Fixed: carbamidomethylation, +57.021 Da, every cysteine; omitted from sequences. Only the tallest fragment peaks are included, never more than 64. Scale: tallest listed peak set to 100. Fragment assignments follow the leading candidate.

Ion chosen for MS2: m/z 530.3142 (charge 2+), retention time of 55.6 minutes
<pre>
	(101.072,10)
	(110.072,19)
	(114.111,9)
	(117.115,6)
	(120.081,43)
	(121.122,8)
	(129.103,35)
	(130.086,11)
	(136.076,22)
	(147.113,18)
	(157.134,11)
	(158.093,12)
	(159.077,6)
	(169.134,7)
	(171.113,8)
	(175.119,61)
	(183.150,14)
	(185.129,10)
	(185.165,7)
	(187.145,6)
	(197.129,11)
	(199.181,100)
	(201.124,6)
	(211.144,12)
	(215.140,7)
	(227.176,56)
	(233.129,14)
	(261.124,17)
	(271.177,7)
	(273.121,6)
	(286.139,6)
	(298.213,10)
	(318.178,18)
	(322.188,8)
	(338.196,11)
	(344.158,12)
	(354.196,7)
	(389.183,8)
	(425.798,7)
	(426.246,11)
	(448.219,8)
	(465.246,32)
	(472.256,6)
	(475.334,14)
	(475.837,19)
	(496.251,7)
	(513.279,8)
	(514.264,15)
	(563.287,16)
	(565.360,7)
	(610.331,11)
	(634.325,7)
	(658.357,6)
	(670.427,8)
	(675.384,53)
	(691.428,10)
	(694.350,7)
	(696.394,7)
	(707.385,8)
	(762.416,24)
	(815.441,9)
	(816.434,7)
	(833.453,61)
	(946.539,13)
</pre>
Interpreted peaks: [(147.11, "y1 +K"), (318.18, "y3 +NG"), (465.25, "y4 +F"), (675.38, "y6 +PI"), (338.20, "y6++"), (762.42, "y7 +S"), (833.45, "y8 +A"), (946.54, "y9 +L"), (227.18, "b2 +IL"), (298.21, "b3 +A"), (129.10, "y1-H2O"), (130.09, "y1-NH3"), (448.22, "y4-NH3"), (658.36, "y6-NH3"), (815.44, "y8-H2O"), (816.43, "y8-NH3"), (199.18, "a2"), (157.13, "int(LA-CO)"), (159.08, "int(AS)"), (183.15, "int(PI-CO)"), (185.13, "int(LA)"), (211.14, "int(PI)"), (472.26, "int(PIFN)"), (120.08, "imm(F)")]
Possible sequences:
1. ILASPIFNGK (prob. 99%)
Modifications: none; Precursor mass error: +1.3 ppm; Bonds covered: 7 of 9; Source protein: Medium-chain acyl-CoA ligase ACSF2, mitochondrial (ACSF2, Q96CM8); Residues: 330-339; Neutral mass: 1058.614 Da; Stretches of unproven order: P5-I6, N8-G9

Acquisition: The sample was prepared from Homo sapiens. Sample details: material: kidney tissue; method: LC-MS/MS, Q Exactive HF. Ions fragmented via HCD.